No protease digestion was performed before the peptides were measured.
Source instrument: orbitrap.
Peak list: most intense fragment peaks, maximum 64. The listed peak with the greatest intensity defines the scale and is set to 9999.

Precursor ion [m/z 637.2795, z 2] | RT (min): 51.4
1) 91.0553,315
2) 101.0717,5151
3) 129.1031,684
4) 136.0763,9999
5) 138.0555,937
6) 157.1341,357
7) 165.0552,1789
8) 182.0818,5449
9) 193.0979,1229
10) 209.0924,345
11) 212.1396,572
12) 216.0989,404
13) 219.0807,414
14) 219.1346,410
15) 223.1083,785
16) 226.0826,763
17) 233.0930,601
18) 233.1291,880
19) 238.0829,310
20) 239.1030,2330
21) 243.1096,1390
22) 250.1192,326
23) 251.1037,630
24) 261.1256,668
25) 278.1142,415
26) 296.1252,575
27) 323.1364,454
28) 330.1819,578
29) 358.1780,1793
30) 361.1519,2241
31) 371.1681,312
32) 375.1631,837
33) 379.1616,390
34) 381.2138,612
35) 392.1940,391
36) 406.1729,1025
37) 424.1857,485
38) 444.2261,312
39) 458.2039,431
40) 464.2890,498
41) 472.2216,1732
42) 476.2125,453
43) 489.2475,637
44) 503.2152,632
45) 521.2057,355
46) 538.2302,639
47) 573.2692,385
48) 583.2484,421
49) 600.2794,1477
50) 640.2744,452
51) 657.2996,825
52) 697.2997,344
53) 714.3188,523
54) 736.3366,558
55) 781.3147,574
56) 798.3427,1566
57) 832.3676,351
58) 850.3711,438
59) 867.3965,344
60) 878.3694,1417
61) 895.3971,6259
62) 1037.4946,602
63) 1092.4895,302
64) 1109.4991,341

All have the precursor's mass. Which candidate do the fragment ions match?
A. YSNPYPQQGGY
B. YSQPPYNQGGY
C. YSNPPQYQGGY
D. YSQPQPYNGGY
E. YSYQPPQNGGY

B fits best. The number of matched b and y ions is 7 for A, 14 for B, 7 for C, 9 for D and 7 for E.

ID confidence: almost certain, 99%
Labelled peaks:
101.0717  imm(Q)
136.0763  imm(Y)
182.0818  y1
216.0989  int(SQ)
223.1083  a2
233.0930  b2-H2O
233.1291  int(PY-CO)
239.1030  y2
243.1096  int(NQ)
251.1037  b2
261.1256  int(PY)
278.1142  y3-H2O
296.1252  y3
358.1780  int(PPY)
361.1519  b3-H2O
379.1616  b3
406.1729  y4-H2O
424.1857  y4
458.2039  b4-H2O
472.2216  int(PPYN)
476.2125  b4
521.2057  y5-NH3
538.2302  y5
573.2692  b5
600.2794  int(PPYNQ)
657.2996  int(PPYNQG)
736.3366  b6
781.3147  y7-NH3
798.3427  y7
832.3676  b7-H2O
850.3711  b7
878.3694  y8-NH3
895.3971  y8
1092.4895  b10